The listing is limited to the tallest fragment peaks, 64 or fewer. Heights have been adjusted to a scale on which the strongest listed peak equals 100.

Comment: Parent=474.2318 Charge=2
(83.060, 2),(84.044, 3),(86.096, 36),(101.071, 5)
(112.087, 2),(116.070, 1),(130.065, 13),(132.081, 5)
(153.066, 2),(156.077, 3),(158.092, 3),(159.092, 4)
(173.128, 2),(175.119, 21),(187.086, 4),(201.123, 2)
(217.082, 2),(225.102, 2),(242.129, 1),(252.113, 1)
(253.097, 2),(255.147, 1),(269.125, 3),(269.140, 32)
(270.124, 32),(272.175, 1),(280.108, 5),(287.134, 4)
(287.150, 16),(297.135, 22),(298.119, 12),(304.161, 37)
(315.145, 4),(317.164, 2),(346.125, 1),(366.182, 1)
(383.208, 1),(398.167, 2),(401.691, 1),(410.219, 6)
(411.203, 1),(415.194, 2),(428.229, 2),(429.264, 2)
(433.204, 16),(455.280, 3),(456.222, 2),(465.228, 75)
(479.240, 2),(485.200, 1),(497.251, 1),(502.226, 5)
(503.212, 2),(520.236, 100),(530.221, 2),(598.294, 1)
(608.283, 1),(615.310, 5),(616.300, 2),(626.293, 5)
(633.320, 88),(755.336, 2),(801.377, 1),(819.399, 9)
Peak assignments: 175.119: y1, 304.161: y2, 433.204: y3, 520.236: y4, 633.320: y5, 317.164: y5++, 819.399: y6, 315.145: b2, 428.229: b3, 158.092: y1-NH3, 287.134: y2-NH3, 415.194: y3-H2O, 502.226: y4-H2O, 503.212: y4-NH3, 615.310: y5-H2O, 616.300: y5-NH3, 401.691: y6-NH3++, 297.135: b2-H2O, 298.119: b2-NH3, 410.219: b3-H2O, 411.203: b3-NH3, 497.251: b4-H2O, 626.293: b5-H2O, 755.336: b6-H2O, 101.071: a1, 287.150: a2, 465.228: precursor-H2O++, 173.128: internal LS-CO, 201.123: internal LS, 217.082: internal SE, 346.125: internal SEE, 84.044: imm(E-H2O), 86.096: imm(L/I), 112.087: imm(R-NH3), 159.092: imm(W)
Putative IDs:
1. QWLSEER (99%)
PTMs: none
Calculated mass: 946.4508 Da
Bonds covered: 6 of 6
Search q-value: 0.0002
Observed mass: 946.449 Da
Stretches of unproven order: none

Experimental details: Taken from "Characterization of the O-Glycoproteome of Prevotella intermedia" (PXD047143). Taxon: Prevotella intermedia ATCC 25611 = DSM 20706. Digestion protease: trypsin. Tandem mass spectra were obtained on Orbitrap Fusion Lumos.